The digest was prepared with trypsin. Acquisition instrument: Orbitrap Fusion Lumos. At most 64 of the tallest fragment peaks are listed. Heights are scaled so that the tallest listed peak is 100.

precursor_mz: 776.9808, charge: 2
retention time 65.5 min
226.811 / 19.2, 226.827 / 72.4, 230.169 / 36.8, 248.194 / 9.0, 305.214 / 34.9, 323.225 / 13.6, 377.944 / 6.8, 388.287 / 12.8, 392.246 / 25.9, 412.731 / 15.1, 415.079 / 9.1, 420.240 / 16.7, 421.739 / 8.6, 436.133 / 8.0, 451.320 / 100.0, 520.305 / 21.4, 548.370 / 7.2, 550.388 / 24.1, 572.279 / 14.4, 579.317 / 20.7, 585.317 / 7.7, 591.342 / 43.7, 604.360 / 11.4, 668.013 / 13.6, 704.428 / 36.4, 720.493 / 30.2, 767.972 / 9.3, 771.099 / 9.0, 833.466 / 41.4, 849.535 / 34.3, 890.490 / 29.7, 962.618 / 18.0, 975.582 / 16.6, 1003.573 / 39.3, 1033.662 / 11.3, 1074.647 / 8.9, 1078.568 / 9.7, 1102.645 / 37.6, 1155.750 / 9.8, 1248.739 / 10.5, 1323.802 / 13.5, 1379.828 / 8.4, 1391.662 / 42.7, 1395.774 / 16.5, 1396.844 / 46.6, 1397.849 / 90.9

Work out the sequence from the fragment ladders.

The precursor at m/z 776.9808, charge 2+, has a neutral mass of 1551.947 Da.

y series, C-terminal end first, starting from the mass of water plus a proton (19.018):
y1 451.320: +432.302 = K(+304.21)
y2 550.388: +99.068 = V
y4 720.493: +170.105 = a gap (could be A + V, or G + L/I, in either order)
y5 849.535: +129.042 = E
y6 962.618: +113.083 = L/I
y7 1033.662: +71.044 = A
From the last y ion to the whole peptide (MH+): 519.29 = a gap (could be N + T, or Q + S, after taking off the terminal +304.21, in either order)

b series from the N-terminal end, starting value H+ (1.007):
b1 392.246: +391.239 = S with the terminal +304.21
b2 520.305: +128.059 = Q
b3 591.342: +71.037 = A
b4 704.428: +113.086 = L/I
b5 833.466: +129.038 = E
b6 890.490: +57.024 = G
b7 1003.573: +113.083 = L/I
b8 1102.645: +99.072 = V
Last b ion to MH+ minus water: 432.30 = K(+304.21)

The peptide that matches is [TMTpro]-SQAIEGLVK[TMTpro], with a calculated mass of 1551.948 Da. The steps do not tell L from I, so the letters chosen there are not shown by the ladders.

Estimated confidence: 99%
Peak annotations: whole tag = 305.214 | b1 = 392.246 | y1 = 451.320 | b2 = 520.305 | y2 = 550.388 | b3 = 591.342 | b4 = 704.428 | y4 = 720.493 | prec-H2O++ = 767.972 | b5 = 833.466 | y5 = 849.535 | b6 = 890.490 | y6 = 962.618 | a7 = 975.582 | b7 = 1003.573 | y7 = 1033.662 | a8 = 1074.647 | b8 = 1102.645